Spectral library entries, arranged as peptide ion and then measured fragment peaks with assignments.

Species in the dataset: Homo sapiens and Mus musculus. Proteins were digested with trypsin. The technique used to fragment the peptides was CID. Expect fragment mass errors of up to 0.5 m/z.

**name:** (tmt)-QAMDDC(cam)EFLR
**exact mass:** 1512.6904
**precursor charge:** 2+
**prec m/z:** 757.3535
{330.06, 6.6} = a1,
{358.06, 17.2} = b1,
{429.10, 9.1} = b2,
{435.12, 12.7} = y3,
{560.32, 8.6} = b3,
{674.73, 7.0},
{675.39, 50.6} = b4,
{676.37, 7.8} = b4 iso1,
{703.42, 8.3},
{711.80, 10.9},
{721.95, 11.7},
{724.26, 89.5} = y5,
{725.41, 76.6},
{735.27, 5.9},
{737.72, 6.2},
{739.18, 14.7},
{739.80, 18.6},
{740.62, 8.8},
{743.15, 6.3},
{748.34, 19.1} = prec-H2O++,
{749.00, 16.3},
{751.97, 8.2},
{790.62, 100.0},
{839.26, 49.5} = y6,
{840.09, 13.4} = y6 iso1,
{950.40, 8.6} = b6,
{954.46, 8.3} = y7,
{1079.24, 32.2} = b7,
{1080.17, 7.4} = b7 iso1,
{1085.21, 13.0} = y8,
{1156.30, 26.8} = y9,
{1157.20, 16.7} = y9 iso1,
{1226.27, 6.4} = b8,
{1339.52, 11.9} = b9,
{1355.27, 8.4},
{1356.36, 22.4},
{1357.26, 7.0},
{1358.25, 17.9},
{1359.15, 12.5},
{1360.15, 6.1}
ID confidence: secure, 99%

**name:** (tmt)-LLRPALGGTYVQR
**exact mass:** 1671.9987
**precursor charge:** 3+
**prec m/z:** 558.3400
{306.60, 21.5} = b3++,
{347.00, 22.4},
{376.10, 40.5},
{447.14, 9.9} = y8++ or b6++,
{505.09, 10.1},
{508.64, 13.0},
{536.36, 11.3},
{537.62, 14.3},
{540.41, 46.2},
{541.54, 13.9},
{542.28, 57.8},
{543.85, 35.2},
{546.25, 28.0},
{549.10, 14.3},
{549.89, 18.5},
{552.31, 100.0} = prec-H2O+++,
{583.50, 13.4},
{590.24, 11.8},
{591.31, 12.5},
{592.80, 10.0},
{595.27, 11.3} = b3-NH3,
{611.71, 11.0},
{622.97, 15.0},
{636.54, 65.7} = b10++,
{640.26, 34.6},
{665.48, 11.4},
{666.15, 9.7} = y5 or y12++,
{671.96, 14.0},
{685.93, 39.2} = b11++,
{723.02, 17.2},
{736.36, 12.5},
{749.97, 55.8} = b12++,
{757.47, 13.9},
{758.19, 36.6},
{758.93, 50.2},
{759.82, 45.4},
{763.43, 24.1},
{780.53, 38.1} = b5,
{893.36, 13.2} = y8,
{1061.40, 19.3} = y10
ID confidence: secure, 99%